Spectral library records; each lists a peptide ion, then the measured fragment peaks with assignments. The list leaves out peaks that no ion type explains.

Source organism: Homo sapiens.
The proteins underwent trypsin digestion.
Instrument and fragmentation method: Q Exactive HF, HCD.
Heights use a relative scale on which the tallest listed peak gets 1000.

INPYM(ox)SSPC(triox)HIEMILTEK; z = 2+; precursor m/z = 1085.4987
211.108 ... 38 "b2-NH3" / 228.134 ... 222 "b2" /
233.129 ... 111 "int PY-CO" / 258.146 ... 170 "y2-H2O" /
261.124 ... 117 "int PY" / 276.156 ... 224 "y2" /
325.187 ... 41 "b3" / 359.193 ... 37 "y3-H2O" /
375.165 ... 37 "int NPY" / 377.204 ... 745 "y3" /
408.159 ... 323 "int PYM(ox)" / 460.255 ... 53 "a4" /
472.284 ... 116 "y4-H2O" / 488.249 ... 55 "b4" /
490.288 ... 1000 "y4" / 495.189 ... 76 "int PYM(ox)S" /
499.198 ... 37 "int PC(triox)HI" / 522.200 ... 42 "int NPYM(ox)" /
582.220 ... 165 "int PYM(ox)SS" / 603.371 ... 481 "y5" /
628.236 ... 154 "int PC(triox)HIE" / 635.288 ... 81 "b5" /
718.792 ... 43 "b12(2+)" / 722.320 ... 97 "b6" /
734.413 ... 587 "y6" / 791.333 ... 73 "b7-H2O" /
809.347 ... 109 "b7" / 845.448 ... 74 "y7-H2O" /
863.456 ... 532 "y7" / 939.936 ... 411 "y16-CH4SO(2+)" /
962.925 ... 76 "y16-H2O(2+)" / 971.937 ... 653 "y16(2+)" /
976.542 ... 325 "y8" / 1076.509 ... 37 "precursor-H2O(2+)" /
1113.606 ... 325 "y9" / 1194.465 ... 75 "b10" /
1264.600 ... 123 "y10" / 1307.551 ... 69 "b11" /
1343.632 ... 69 "y11-H2O" / 1361.645 ... 571 "y11" /
1436.581 ... 165 "b12" / 1448.658 ... 83 "y12" /
1535.734 ... 104 "y13" / 1567.636 ... 153 "b13" /
1680.728 ... 80 "b14"
Confidence in the match: probable, 90%